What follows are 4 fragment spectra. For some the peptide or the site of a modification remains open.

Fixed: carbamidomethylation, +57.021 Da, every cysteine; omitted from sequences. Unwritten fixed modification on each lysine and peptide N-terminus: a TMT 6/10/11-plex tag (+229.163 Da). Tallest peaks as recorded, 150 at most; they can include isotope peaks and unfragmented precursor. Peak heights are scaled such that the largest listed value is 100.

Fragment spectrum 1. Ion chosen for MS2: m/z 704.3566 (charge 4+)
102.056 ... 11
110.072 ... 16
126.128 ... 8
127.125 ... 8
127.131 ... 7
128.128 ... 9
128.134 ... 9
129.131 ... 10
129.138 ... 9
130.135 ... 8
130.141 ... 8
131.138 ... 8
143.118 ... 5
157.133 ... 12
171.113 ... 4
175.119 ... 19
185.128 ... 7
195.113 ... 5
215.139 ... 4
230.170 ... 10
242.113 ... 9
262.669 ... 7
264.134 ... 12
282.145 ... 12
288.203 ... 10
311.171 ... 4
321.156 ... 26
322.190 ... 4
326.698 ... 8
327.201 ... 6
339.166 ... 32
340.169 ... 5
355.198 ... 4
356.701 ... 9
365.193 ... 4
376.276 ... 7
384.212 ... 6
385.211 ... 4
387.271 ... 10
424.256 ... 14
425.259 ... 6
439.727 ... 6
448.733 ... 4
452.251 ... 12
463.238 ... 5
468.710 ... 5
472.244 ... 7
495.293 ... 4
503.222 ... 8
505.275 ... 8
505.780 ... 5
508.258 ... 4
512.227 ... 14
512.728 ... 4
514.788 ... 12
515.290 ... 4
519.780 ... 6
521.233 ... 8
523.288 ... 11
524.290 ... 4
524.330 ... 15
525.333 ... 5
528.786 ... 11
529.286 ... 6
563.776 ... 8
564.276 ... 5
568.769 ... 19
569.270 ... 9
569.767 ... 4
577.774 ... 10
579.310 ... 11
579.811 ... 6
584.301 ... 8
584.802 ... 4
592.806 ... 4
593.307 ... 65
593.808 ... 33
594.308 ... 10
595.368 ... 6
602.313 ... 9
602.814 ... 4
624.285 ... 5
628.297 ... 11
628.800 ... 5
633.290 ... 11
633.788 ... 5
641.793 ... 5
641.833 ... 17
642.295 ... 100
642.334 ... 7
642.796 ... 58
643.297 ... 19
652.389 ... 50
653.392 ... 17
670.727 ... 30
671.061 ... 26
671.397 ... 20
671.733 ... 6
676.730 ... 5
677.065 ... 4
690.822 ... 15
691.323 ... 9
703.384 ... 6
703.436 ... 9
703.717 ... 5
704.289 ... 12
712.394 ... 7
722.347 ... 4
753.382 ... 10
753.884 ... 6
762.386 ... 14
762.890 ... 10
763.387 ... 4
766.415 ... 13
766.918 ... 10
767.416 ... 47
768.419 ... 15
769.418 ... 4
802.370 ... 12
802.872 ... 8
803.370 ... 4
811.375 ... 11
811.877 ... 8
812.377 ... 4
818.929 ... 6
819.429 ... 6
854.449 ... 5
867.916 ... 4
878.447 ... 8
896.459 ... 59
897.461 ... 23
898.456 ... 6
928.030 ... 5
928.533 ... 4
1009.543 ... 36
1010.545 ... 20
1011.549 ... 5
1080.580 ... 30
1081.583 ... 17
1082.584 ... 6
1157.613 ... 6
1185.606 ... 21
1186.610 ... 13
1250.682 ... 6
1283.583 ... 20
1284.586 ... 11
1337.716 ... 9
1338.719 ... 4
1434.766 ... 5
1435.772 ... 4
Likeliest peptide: RQES[+79.9663]GSSLEPPSGLALEDGAHVLR
Reliability: 90%
Lower-ranked matches: none found
Observed mass: 2813.397 Da
Annotation: imm(E) (102.056); imm(H) (110.072); tag reporter (126.128); tag reporter (127.125); tag reporter (127.131); tag reporter (128.128); tag reporter (128.134); tag reporter (129.131); tag reporter (129.138); tag reporter (130.135); tag reporter (130.141); tag reporter (131.138); internal-GL-CO (143.118); internal-LA-CO (157.133); internal-GL (171.113); y1 (175.119); internal-LA (185.128); internal-PP (195.113); cleaved tag (230.170); internal-PSG (242.113); y4(2+) (262.669); internal-PPS-H2O (264.134); internal-PPS (282.145); y2 (288.203); b3(2+) (322.190); y6(2+) (326.698); y6(2+) isotope (327.201); internal-PPSG (339.166); internal-PPSG isotope (340.169); internal-PSGL (355.198); b4-H3PO4(2+) (356.701); internal-GAHV (365.193); y7(2+) (384.212); y3 (387.271); y8-H2O(2+) (439.727); y8(2+) (448.733); internal-PPSGL (452.251); b6-H2O(2+) (468.710); b7-H3PO4(2+) (472.244); y9(2+) (505.275); y9(2+) isotope (505.780); b7-H2O(2+) (512.227); b7-H2O(2+) isotope (512.728); b7(2+) (521.233); internal-PPSGLA (523.288); internal-PPSGLA isotope (524.290); y4 (524.330); y4 isotope (525.333); b8-H3PO4(2+) (528.786); b8-H3PO4(2+) isotope (529.286); b8-H2O(2+) (568.769); b8-H2O(2+) isotope (569.270); b8-H2O(2+) 2nd isotope (569.767); b8(2+) (577.774); b9-H3PO4(2+) (593.307); b9-H3PO4(2+) isotope (593.808); b9-H3PO4(2+) 2nd isotope (594.308); y5 (595.368); b9-H2O(2+) (633.290); b9-H2O(2+) isotope (633.788); b10-H3PO4(2+) (641.833); b9(2+) (642.295); b10-H3PO4(2+) isotope (642.334); b9(2+) isotope (642.796); b9(2+) 2nd isotope (643.297); y6 (652.389); y6 isotope (653.392); b10(2+) (690.822); b10(2+) isotope (691.323); b4-H3PO4 (712.394); b13-H3PO4(2+) (762.386); b13-H3PO4(2+) isotope (762.890); b13-H3PO4(2+) 2nd isotope (763.387); y15(2+) (766.415); y15(2+) isotope (766.918); y7 (767.416); y7 isotope (768.419); y7 2nd isotope (769.418); b13-H2O(2+) (802.370); b13-H2O(2+) isotope (802.872); b13-H2O(2+) 2nd isotope (803.370); b13(2+) (811.375); b13(2+) isotope (811.877); b13(2+) 2nd isotope (812.377); b14-H3PO4(2+) (818.929); b14-H3PO4(2+) isotope (819.429); b15-H3PO4(2+) (854.449); b14(2+) (867.916); y8-H2O (878.447); y8 (896.459); y8 isotope (897.461); y9 (1009.543); y9 isotope (1010.545); y9 2nd isotope (1011.549); y10 (1080.580); y10 isotope (1081.583); y10 2nd isotope (1082.584); b9-H3PO4 (1185.606); b9-H3PO4 isotope (1186.610); y12 (1250.682); b9 (1283.583); b9 isotope (1284.586); y13 (1337.716); y13 isotope (1338.719); y14 (1434.766); y14 isotope (1435.772)

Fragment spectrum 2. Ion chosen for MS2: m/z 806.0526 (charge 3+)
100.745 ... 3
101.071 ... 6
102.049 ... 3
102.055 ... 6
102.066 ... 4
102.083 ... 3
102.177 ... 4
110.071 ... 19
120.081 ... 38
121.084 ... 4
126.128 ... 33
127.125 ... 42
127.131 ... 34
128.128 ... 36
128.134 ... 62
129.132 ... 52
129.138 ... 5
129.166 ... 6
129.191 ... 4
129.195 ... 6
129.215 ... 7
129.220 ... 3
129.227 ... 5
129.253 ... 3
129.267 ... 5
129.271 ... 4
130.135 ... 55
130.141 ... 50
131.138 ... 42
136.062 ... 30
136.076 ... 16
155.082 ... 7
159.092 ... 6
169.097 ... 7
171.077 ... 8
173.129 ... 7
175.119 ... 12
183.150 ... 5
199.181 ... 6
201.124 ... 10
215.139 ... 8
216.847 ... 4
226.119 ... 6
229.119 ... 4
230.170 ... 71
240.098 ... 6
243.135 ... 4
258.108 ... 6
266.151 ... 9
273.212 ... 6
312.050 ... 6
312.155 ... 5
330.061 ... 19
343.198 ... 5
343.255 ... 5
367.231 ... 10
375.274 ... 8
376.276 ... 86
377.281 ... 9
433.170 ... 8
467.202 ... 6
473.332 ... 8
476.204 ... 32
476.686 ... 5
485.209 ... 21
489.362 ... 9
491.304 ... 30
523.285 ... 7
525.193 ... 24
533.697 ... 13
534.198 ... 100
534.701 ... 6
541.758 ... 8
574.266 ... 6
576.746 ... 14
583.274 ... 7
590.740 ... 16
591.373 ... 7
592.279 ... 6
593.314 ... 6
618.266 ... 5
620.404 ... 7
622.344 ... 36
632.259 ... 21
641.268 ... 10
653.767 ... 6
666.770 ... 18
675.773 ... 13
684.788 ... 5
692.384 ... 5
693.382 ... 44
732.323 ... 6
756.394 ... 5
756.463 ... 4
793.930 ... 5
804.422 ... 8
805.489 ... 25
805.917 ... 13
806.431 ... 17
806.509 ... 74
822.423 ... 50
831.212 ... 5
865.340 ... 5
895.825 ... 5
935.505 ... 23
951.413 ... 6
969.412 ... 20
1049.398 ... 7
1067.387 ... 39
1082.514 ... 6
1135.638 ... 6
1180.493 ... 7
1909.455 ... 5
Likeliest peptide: HSS[+79.9663]EDSDITSLIEAMDK
Reliability: 50%
Lower-ranked matches: HS[+79.9663]SEDSDITSLIEAMDK (45%)
From protein: Transmembrane protein 131 (Tmem131, A0A8I5ZM29) | Protein positions: 1333-1349 | Observed mass: 2415.136 Da
Annotation, assuming the first: imm(E) (102.055); imm(H) (110.071); tag reporter (126.128); tag reporter (127.125); tag reporter (127.131); tag reporter (128.128); tag reporter (128.134); tag reporter (129.132); tag reporter (129.138); tag reporter (130.135); tag reporter (130.141); tag reporter (131.138); internal-SL-CO (173.129); internal-SL (201.124); internal-IT (215.139); internal-DI (229.119); cleaved tag (230.170); internal-IE (243.135); b1 (367.231); y1 (376.276); y1 isotope (377.281); b5(2+) (433.170); b6(2+) (476.686); b7-H3PO4(2+) (485.209); y2 (491.304); b3-H3PO4 (523.285); b7-H2O(2+) (525.193); b7(2+) (534.198); b7(2+) isotope (534.701); b8-H3PO4(2+) (541.758); b8(2+) (590.740); b9-H3PO4(2+) (592.279); y3 (622.344); b9-H2O(2+) (632.259); b9(2+) (641.268); b10-H2O(2+) (675.773); b10(2+) (684.788); y4 (693.382); b11-H2O(2+) (732.323); y5-H2O (804.422); y5 (822.423); b5 (865.340); y6 (935.505); b7-H3PO4 (969.412); b7-H2O (1049.398); b7 (1067.387); b8-H3PO4 (1082.514); y8 (1135.638); b8 (1180.493)

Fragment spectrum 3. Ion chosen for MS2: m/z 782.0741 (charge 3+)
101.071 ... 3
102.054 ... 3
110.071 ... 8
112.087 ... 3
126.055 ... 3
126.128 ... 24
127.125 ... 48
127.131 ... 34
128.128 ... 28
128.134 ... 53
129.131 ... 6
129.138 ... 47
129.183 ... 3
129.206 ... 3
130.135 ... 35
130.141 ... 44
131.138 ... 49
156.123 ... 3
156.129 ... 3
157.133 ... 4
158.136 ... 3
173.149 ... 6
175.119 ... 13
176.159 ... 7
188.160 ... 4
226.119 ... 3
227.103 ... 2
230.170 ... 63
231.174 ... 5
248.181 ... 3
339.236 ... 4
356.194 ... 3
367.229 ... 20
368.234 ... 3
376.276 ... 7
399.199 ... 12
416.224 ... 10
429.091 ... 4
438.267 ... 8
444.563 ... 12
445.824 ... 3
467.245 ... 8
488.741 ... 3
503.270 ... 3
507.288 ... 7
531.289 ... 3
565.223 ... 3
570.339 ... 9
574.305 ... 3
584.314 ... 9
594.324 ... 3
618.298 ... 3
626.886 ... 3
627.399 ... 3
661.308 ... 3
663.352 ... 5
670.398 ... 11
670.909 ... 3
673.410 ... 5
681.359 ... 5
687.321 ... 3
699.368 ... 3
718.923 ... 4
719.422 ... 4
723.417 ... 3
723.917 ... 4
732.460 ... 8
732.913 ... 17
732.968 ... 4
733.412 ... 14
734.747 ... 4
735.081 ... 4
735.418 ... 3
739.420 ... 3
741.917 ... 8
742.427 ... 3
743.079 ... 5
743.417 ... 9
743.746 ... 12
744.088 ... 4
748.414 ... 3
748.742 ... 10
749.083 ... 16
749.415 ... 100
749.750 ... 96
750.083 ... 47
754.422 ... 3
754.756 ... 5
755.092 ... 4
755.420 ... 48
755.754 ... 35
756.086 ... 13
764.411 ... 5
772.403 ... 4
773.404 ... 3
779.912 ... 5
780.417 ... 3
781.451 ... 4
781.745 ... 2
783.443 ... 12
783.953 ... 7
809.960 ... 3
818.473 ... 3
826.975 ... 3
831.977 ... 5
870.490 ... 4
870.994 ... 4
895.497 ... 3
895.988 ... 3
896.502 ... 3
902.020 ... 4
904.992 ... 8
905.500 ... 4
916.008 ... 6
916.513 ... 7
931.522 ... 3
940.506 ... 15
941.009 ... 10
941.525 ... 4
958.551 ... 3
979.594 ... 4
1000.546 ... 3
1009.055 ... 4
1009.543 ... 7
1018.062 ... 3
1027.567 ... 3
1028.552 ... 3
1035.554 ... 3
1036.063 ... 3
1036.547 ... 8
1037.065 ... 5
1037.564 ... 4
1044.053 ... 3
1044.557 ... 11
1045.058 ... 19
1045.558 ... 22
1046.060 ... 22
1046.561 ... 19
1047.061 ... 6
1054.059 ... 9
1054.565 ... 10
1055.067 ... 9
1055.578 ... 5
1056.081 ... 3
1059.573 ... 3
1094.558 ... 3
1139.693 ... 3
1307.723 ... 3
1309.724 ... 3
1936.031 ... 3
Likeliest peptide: HAS[+79.9663]SSPESLKPTPAPGSR
Reliability: 45%
Lower-ranked matches: HASSS[+79.9663]PESLKPTPAPGSR (25%); HASS[+79.9663]SPESLKPTPAPGSR (25%); HASSSPES[+79.9663]LKPTPAPGSR (5%)
From protein: Serine/arginine repetitive matrix 2 (Srrm2, A0A8I6A2Y2) | Protein positions: 430-447 | Observed mass: 2343.200 Da
Annotation, assuming the first: imm(E) (102.054); imm(H) (110.071); imm(R-NH3) (112.087); tag reporter (126.128); tag reporter (127.125); tag reporter (127.131); tag reporter (128.128); tag reporter (128.134); tag reporter (129.131); tag reporter (129.138); tag reporter (130.135); tag reporter (130.141); tag reporter (131.138); y1 (175.119); internal-APG (226.119); internal-PE (227.103); cleaved tag (230.170); cleaved tag isotope (231.174); a1 (339.236); b1 (367.229); b1 isotope (368.234); y4-NH3 (399.199); y4 (416.224); b2 (438.267); b3-H3PO4 (507.288); y9(2+) (570.339); y6 (584.314); b4-H3PO4 (594.324); y10(2+) (626.886); y11(2+) (670.398); b5-H3PO4 (681.359); b10-H3PO4(2+) (732.913); b10-H3PO4(2+) isotope (733.412); prec-H3PO4(3+) (749.415); prec-H3PO4(3+) isotope (749.750); prec-H3PO4(3+) 2nd isotope (750.083); y8-H2O (764.411); y16-H3PO4(2+) (904.992); y16-H3PO4(2+) isotope (905.500); b14-H3PO4(2+) (916.008); b14-H3PO4(2+) isotope (916.513); y17-H3PO4(2+) (940.506); y17-H3PO4(2+) isotope (941.009)

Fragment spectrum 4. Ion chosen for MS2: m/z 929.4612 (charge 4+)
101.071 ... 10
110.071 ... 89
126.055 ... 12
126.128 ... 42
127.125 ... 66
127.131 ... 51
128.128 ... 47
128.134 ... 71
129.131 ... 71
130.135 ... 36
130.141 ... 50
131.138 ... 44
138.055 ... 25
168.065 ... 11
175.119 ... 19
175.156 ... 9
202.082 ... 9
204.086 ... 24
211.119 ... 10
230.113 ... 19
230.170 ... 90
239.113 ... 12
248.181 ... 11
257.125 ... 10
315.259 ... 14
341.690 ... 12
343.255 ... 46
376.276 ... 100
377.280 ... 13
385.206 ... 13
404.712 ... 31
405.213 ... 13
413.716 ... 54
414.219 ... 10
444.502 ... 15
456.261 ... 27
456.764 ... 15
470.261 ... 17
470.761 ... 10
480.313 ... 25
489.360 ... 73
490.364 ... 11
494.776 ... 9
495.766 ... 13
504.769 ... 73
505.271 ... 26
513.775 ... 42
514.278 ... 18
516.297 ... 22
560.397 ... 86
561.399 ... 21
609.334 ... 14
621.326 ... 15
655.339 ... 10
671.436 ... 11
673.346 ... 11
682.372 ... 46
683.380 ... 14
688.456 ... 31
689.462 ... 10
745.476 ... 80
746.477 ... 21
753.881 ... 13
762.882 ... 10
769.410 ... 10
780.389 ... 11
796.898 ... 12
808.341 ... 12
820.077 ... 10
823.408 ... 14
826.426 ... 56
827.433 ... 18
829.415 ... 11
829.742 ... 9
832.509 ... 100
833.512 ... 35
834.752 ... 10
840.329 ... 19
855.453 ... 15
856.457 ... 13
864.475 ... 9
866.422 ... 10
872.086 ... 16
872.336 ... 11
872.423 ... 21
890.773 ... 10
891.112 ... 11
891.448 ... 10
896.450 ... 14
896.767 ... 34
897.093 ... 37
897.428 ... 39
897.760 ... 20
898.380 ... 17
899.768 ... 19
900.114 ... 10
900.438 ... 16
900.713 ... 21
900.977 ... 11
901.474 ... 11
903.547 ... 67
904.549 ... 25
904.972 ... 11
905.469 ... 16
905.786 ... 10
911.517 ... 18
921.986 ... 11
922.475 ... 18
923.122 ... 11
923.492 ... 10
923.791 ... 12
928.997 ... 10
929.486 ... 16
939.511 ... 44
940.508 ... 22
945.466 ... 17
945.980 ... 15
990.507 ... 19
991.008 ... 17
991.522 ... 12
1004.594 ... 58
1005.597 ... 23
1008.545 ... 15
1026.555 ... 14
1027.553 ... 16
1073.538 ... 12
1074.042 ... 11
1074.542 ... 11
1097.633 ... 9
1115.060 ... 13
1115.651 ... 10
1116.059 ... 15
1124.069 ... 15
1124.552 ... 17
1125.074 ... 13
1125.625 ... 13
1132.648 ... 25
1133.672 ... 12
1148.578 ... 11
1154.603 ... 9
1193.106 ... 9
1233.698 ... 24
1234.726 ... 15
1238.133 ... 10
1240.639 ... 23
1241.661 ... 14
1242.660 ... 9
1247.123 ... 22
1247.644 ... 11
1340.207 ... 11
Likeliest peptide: LHSDSGISVDS[+79.9663]QSLHDQQTHTQTASGQALK
Reliability: 85%
Lower-ranked matches: LHSDSGISVDSQS[+79.9663]LHDQQTHTQTASGQALK (10%)
From protein: Tumor necrosis factor receptor superfamily member 16 (Ngfr, P07174) | Protein positions: 302-331 | Observed mass: 3713.816 Da
Annotation, assuming the first: imm(Q) (101.071); imm(H) (110.071); tag reporter (126.128); tag reporter (127.125); tag reporter (127.131); tag reporter (128.128); tag reporter (128.134); tag reporter (129.131); tag reporter (130.135); tag reporter (130.141); tag reporter (131.138); internal-TH-CO (211.119); internal-QT (230.113); cleaved tag (230.170); internal-TH (239.113); internal-QQ (257.125); a1 (315.259); b4(2+) (341.690); b1 (343.255); y1 (376.276); y1 isotope (377.280); b5(2+) (385.206); b6-H2O(2+) (404.712); b6-H2O(2+) isotope (405.213); b6(2+) (413.716); b6(2+) isotope (414.219); b7(2+) (470.261); b7(2+) isotope (470.761); b2 (480.313); y2 (489.360); y2 isotope (490.364); b8-H2O(2+) (504.769); b8-H2O(2+) isotope (505.271); b8(2+) (513.775); b8(2+) isotope (514.278); y3 (560.397); y3 isotope (561.399); b11-H3PO4(2+) (655.339); y4-NH3 (671.436); b4 (682.372); b4 isotope (683.380); y4 (688.456); y4 isotope (689.462); y5 (745.476); y5 isotope (746.477); b13-H3PO4(2+) (762.882); b5 (769.410); b6 (826.426); b6 isotope (827.433); y6 (832.509); y6 isotope (833.512); y14-H2O(2+) (855.453); y7 (903.547); y7 isotope (904.549); prec-H3PO4(4+) (904.972); a7 (911.517); y15(2+) (921.986); b7 (939.511); b7 isotope (940.508); b16-H3PO4(2+) (945.466); y16(2+) (990.507); y16(2+) isotope (991.008); y8 (1004.594); y8 isotope (1005.597); y9 (1132.648); y19(2+) (1154.603); y10 (1233.698); b10 (1240.639)

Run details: The specimen is from Rattus norvegicus. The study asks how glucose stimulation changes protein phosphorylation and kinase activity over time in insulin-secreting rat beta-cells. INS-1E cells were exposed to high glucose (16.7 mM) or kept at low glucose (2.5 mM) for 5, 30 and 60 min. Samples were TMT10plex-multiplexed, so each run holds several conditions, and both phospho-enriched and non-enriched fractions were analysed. Proteins were digested with trypsin. Instrument for these spectra: LTQ Orbitrap Elite.